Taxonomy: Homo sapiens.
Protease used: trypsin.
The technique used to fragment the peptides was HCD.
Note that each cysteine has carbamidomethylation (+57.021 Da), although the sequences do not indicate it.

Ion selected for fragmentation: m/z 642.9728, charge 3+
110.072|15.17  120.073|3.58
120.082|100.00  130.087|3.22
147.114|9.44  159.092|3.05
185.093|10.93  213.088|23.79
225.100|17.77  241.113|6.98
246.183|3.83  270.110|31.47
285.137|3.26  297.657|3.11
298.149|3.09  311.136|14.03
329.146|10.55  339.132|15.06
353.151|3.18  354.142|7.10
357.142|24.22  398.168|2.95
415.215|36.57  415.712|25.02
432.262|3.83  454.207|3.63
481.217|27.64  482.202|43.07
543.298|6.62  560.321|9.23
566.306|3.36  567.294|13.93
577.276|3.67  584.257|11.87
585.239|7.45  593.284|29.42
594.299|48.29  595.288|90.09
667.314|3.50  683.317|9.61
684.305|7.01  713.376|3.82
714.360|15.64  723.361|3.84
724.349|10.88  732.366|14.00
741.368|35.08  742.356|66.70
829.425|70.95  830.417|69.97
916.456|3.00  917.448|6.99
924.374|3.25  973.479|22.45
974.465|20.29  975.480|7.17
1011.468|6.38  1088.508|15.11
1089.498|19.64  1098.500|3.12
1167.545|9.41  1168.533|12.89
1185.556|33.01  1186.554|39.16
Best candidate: HSQ[Deamidated]QLFPDGSPGDQWVK
Chance of being right: 95%
Modified residues: deamidation on Q3 | Theoretical neutral mass: 1925.8908 Da | Cleavages seen: 14 of 16 | Protein match: m7GpppN-mRNA hydrolase (DCP2, Q8IU60) | Protein positions: 275-291 | Precursor neutral mass: 1925.897 Da | Order taken from the database: H1-S2, G12-D13
Peak annotations: 147.114 is y1, 246.183 is y2, 432.262 is y3, 560.321 is y4, 732.366 is y6, 829.425 is y7, 415.215 is y7++, 916.456 is y8, 973.479 is y9, 1088.508 is y10, 1185.556 is y11, 593.284 is y11++, 723.361 is y13++, 225.100 is b2, 354.142 is b3, 482.202 is b4, 595.288 is b5, 298.149 is b5++, 742.356 is b6, 1011.468 is b9, 1098.500 is b10, 684.305 is b13++, 130.087 is y1-NH3, 543.298 is y4-NH3, 714.360 is y6-H2O, 1167.545 is y11-H2O, 1168.533 is y11-NH3, 577.276 is b5-H2O, 724.349 is b6-H2O, 454.207 is a4, 567.294 is a5, 185.093 is internal-SP, 213.088 is internal-PD, 270.110 is internal-PDG, 357.142 is internal-PDGS, 398.168 is internal-PGDQ, 683.317 is internal-PGDQWV, 110.072 is immonium H, 120.082 is immonium F, 159.092 is immonium W, 1186.554 is y11 13C